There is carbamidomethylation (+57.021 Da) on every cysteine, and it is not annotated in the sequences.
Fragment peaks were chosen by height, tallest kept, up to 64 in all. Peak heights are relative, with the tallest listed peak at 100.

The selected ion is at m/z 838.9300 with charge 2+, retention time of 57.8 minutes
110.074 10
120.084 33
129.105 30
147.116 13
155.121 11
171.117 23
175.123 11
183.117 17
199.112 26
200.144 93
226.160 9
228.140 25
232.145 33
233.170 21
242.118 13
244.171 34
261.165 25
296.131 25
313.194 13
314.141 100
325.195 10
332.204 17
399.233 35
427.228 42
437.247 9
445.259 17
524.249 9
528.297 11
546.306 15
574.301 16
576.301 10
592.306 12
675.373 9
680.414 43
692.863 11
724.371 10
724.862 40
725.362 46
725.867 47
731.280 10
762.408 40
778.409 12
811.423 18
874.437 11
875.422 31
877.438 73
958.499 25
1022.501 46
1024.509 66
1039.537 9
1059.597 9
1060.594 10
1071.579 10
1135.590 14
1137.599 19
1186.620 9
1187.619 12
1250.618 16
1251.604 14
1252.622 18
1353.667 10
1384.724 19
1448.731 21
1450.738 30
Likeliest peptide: NLPTDLFNSVMNVGR (0.90)
PTMs: none; Calculated mass: 1675.8352 Da; Mass error: +6.1 ppm; Order taken from the database: N1-L2, T4-N8, N12-V13
Assigned peaks: 175.123 (y1); 232.145 (y2); 445.259 (y4); 576.301 (y5); 675.373 (y6); 762.408 (y7); 725.362 (y13++); 228.140 (b2); 325.195 (b3); 524.249 (b5-NH3); 200.144 (a2); 120.084 (imm. F); 725.867 (y13++ M+1)

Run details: Source species: Homo sapiens. Dissociation method: HCD.